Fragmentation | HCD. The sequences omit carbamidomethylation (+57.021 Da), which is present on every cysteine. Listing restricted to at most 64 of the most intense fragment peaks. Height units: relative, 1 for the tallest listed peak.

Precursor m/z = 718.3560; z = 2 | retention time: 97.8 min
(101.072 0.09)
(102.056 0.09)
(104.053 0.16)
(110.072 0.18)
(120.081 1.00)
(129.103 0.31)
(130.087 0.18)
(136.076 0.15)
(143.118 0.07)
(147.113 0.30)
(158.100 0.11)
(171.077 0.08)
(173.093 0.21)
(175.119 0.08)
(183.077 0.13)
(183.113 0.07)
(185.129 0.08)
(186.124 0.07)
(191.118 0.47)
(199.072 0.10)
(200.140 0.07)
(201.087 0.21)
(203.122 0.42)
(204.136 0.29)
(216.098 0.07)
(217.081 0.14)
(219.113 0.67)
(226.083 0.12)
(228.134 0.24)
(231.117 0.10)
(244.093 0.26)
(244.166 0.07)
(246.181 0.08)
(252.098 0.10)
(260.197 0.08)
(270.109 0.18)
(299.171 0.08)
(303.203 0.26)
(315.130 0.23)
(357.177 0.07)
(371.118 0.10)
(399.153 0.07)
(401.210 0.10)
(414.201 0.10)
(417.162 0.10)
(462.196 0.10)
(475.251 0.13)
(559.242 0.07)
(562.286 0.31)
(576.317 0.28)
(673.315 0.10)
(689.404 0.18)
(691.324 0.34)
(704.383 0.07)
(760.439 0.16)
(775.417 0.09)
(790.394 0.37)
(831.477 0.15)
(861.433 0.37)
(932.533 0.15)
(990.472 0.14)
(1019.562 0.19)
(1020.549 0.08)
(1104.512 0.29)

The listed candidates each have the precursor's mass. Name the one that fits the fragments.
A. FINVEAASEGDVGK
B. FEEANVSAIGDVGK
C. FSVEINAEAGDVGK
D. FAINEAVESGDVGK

D, that is, FAINEAVESGDVGK. The matched b and y ions number 5 for A, 4 for B, 4 for C and 11 for D.

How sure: near certain
Labelled peaks:
102.06  Imm-E
120.08  Imm-F
129.10  y1-H2O
130.09  y1-NH3
147.11  y1
173.09  internal EA-CO
183.08  internal EA-H2O
185.13  internal AI
186.12  y2-H2O
191.12  a2
199.07  internal ES-H2O
200.14  internal IN-CO
201.09  internal EA
204.14  y2
216.10  internal NE-CO
217.08  internal ES
219.11  b2
226.08  internal NE-H2O
228.13  internal IN
244.09  internal NE
299.17  internal AIN
303.20  y3
315.13  internal NEA
357.18  internal INE
401.21  y4-NH3
414.20  internal NEAV
475.25  y5
562.29  y6
673.32  y7-H2O
691.32  y7
790.39  y8
861.43  y9
990.47  y10
1104.51  y11